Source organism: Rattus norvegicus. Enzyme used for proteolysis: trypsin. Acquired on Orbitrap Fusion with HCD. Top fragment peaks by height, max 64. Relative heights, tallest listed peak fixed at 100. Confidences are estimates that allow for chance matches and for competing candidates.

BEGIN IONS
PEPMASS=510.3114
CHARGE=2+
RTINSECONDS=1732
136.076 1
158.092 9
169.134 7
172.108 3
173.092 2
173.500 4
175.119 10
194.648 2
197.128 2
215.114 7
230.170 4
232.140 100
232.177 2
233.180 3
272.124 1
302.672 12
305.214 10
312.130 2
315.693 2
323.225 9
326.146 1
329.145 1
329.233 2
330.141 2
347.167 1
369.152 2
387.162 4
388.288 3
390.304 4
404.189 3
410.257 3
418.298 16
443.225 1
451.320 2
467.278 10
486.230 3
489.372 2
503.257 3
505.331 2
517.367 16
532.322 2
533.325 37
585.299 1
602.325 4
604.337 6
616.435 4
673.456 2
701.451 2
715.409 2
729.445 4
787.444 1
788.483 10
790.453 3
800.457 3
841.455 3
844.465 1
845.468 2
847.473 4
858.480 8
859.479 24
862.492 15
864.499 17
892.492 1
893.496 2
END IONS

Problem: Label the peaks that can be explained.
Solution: 232.140 = y2; 418.298 = b1; 517.367 = b2; 305.214 = tag ion; 175.119 = y1; 788.483 = b5; 158.092 = y1-NH3; 215.114 = y2-NH3; 390.304 = a1; 616.435 = b3; 387.162 = y4-NH3; 602.325 = y6; 503.257 = y5; 486.230 = y5-NH3; 404.189 = y4; 330.141 = y3-NH3; 673.456 = b4; 489.372 = a2; 585.299 = y6-NH3; 347.167 = y3; 272.124 = int VGD; 329.145 = int VGDG

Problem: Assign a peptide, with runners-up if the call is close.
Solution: [+304.2071]-LVVGDGR, confident

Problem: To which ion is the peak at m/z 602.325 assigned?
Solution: Identity of m/z 602.325: y6 - the last 6 residues (VVGDGR), charge 1+.